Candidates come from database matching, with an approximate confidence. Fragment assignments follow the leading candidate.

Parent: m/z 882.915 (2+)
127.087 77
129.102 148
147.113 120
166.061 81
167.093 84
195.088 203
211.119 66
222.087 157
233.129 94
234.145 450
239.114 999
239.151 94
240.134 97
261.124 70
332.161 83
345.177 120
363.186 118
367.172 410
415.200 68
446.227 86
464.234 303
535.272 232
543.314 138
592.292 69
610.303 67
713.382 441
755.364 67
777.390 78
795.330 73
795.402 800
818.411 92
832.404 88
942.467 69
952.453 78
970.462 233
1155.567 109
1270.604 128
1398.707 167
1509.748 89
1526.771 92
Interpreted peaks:
ion	m/z
y1 +K	147.113
y2 +S	234.145
y3 +E	363.186
y4 +T	464.234
y5 +A	535.272
b2 +TH	239.114
b3 +Q	367.172
y1-H2O	129.102
y3-H2O	345.177
y4-H2O	446.227
a2	211.119
internal PY-CO	233.129
internal PY	261.124
internal PYA	332.161
ID: THQKDC[+57.0215]SLPYATESK
Conf.: 99%
Runners-up: none
Modified residues: carbamidomethylation on C6 | Formula: C74H117N21O27S | Explained intensity: 47% | Bond coverage: 7 of 14 | Protein: Fibulin-1 (FBLN1, P23142) | Measured neutral mass: 1763.815 Da | Residues the ladder does not order: T1-H2, K4-Y10

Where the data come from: The sample originates from Homo sapiens. Sample details: clinical group: histologically normal; time: fetal; material: gut; extract: basic reversed-phase peptide fractionation; method: basic reversed-phase fractionation, LTQ Orbitrap Elite; fraction: 21. Fragmentation | HCD.